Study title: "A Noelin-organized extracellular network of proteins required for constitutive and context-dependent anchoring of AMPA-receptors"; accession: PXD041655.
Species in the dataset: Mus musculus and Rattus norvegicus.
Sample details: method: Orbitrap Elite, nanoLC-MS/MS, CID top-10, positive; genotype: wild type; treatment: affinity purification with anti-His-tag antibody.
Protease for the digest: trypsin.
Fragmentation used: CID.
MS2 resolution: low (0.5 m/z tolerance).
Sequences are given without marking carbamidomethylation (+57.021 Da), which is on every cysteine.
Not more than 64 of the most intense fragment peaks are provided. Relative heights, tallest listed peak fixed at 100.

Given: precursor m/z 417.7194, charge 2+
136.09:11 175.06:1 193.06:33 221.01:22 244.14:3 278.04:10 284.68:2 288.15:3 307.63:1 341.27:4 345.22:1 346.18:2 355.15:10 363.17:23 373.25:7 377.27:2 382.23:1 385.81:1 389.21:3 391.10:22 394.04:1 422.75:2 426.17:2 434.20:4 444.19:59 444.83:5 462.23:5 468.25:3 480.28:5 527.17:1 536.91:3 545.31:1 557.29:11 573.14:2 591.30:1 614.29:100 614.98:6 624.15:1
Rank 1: GYGIAT[Formyl]PK
Posterior probability: 90%
Other possibilities: none in contention
Modified residues: formylation on T6
Formula: C38H59N9O12
Calculated monoisotopic mass: 833.4283 Da
Error: -4.9 ppm
Explained intensity: 87%
Backbone bonds with an ion: 6 of 7
Fragment matches:
244.14  y2
373.25  y3
444.19  y4
557.29  y5
614.29  y6
389.21  y7++
221.01  b2
278.04  b3
391.10  b4
462.23  b5
355.15  y3-H2O
573.14  b6-H2O
193.06  a2
363.17  a4
434.20  a5
136.09  immonium Y